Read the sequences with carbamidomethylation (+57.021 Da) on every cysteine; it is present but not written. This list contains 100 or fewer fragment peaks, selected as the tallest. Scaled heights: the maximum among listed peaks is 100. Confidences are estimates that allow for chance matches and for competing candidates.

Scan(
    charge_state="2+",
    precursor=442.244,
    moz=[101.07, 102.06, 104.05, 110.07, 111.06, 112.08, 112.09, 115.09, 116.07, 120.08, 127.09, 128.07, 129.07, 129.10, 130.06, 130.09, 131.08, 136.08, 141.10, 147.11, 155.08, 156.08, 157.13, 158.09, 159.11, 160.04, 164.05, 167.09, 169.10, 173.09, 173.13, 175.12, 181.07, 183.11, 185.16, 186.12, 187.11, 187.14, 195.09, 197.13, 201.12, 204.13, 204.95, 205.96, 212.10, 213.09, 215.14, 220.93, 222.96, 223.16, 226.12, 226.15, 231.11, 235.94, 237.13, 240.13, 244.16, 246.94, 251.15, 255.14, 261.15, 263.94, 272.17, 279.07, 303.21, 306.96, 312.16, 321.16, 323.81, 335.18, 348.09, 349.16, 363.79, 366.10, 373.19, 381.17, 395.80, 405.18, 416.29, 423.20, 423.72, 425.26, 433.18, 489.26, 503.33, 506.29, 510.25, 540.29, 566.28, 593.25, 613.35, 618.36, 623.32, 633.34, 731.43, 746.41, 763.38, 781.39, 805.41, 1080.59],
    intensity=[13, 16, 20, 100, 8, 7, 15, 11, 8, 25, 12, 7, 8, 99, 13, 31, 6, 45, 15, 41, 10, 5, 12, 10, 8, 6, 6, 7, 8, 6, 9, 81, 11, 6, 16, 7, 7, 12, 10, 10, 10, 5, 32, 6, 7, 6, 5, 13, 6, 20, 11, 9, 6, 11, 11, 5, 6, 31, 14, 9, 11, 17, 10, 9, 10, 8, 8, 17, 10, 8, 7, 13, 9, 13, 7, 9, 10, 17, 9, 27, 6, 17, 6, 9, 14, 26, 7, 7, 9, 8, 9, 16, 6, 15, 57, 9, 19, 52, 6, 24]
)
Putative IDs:
1) HIMQLNK (prob. 95%)
PTMs: none
Formula: C38H66N12O10S
Calculated monoisotopic mass: 882.4746 Da
Matched intensity: 24%
Bonds covered: 4 of 6
Measured neutral mass: 882.473 Da
Fragment ions: 101.07 immonium Q | 104.05 immonium M | 110.07 immonium H | 129.10 y1-18 | 130.09 y1-17 | 147.11 y1 | 223.16 a2 | 251.15 b2 | 261.15 y2 | 510.25 b4 | 633.34 y5

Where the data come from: The sample was digested using trypsin. Peaks come from MaxQuant's processed lists, in which most multiply charged fragments are given as 1+.